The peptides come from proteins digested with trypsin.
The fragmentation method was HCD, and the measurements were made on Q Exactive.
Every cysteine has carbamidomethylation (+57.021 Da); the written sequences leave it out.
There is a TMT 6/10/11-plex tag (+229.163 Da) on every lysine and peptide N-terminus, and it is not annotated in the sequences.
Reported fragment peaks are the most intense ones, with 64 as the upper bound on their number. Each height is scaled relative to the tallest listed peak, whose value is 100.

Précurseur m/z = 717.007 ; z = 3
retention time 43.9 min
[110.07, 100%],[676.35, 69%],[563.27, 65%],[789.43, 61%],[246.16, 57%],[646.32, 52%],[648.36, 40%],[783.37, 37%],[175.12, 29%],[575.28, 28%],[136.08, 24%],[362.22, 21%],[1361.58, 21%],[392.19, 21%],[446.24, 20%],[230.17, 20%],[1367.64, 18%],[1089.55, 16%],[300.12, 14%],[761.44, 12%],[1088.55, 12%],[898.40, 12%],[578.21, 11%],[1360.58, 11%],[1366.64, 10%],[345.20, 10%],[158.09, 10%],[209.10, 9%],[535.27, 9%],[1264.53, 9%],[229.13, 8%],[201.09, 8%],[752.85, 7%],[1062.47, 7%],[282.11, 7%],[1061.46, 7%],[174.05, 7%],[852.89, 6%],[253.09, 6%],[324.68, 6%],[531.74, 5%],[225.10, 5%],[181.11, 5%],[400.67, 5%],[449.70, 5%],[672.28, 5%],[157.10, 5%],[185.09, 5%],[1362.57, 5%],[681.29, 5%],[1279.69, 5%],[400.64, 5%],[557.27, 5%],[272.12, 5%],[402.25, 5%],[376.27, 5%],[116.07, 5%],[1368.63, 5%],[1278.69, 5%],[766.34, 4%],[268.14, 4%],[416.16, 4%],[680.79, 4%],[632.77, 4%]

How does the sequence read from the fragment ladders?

Precursor neutral mass is 2147.999 Da (m/z 717.007, charge state 3+).

y series, read from the C-terminus, beginning at water plus a proton (19.018):
y1 175.12: +156.10 = R
y2 246.16: +71.04 = A
y4 446.24: +200.08 = a gap, perhaps A + E
y5 575.28: +129.04 = E
y6 646.32: +71.04 = A
y7 783.37: +137.05 = H
y8 898.40: +115.03 = D
y9 1061.46: +163.06 = Y
y? 1360.58: +299.12 = a stretch that the mass alone does not identify
Remaining mass between the last y ion and MH+: 788.43 = a stretch that the mass alone does not identify

b-ion series, N-terminus onward, starting at 1.007 (a proton):
b1 345.20: +344.19 = D with the terminal +229.16
b? 563.27: +218.07 = a gap, perhaps A + M(+15.99), or M + S
b? 676.35: +113.08 = L/I
b? 789.43: +113.08 = L/I
b? 1088.55: +299.12 = a stretch that the mass alone does not identify
b? 1366.64: +278.09 = a gap, perhaps D + Y, or F + M, or M + M(+15.99)

These steps get as far as D[gap 218.07]LL[gap 299.12]YDHAE[gap 200.08]AR, leaving the gaps open. L stands for leucine or isoleucine, which have the same mass.

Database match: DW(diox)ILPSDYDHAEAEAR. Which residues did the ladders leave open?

The gap of 218.07 is W(diox), calculated 218.069.
The gap of 299.12 is PSD, calculated 299.112.
The gap of 200.08 is AE, calculated 200.080.
The whole peptide comes to 2147.996 Da, against 2147.999 measured.

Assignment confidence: 90%
Fragment ions: 175.12 y1+, 246.16 y2+, 446.24 y4+, 575.28 y5+, 646.32 y6+, 783.37 y7+, 392.19 y7++, 898.40 y8+, 449.70 y8++, 1061.46 y9+, 1360.58 y12+, 680.79 y12++, 345.20 b1+, 563.27 b2+, 676.35 b3+, 789.43 b4+, 1088.55 b7+, 1366.64 b9+, 158.09 y1-NH3+, 229.13 y2-NH3+, 557.27 y5-H2O+, 766.34 y7-NH3+, 672.28 y12-NH3++, 535.27 a2+, 648.36 a3+, 761.44 a4+, 157.10 internal PS-CO, 181.11 internal HA-CO, 185.09 internal PS, 201.09 internal AE, 209.10 internal HA, 225.10 internal DH-CO, 253.09 internal DH, 272.12 internal AEA, 282.11 internal PSD-H2O, 300.12 internal PSD, 416.16 internal YDH, 578.21 internal PSDYD, 110.07 imm. H, 136.08 imm. Y, 230.17 tag ion, 681.29 y12++ iso1, 1062.47 y9+ iso1, 1089.55 b7+ iso1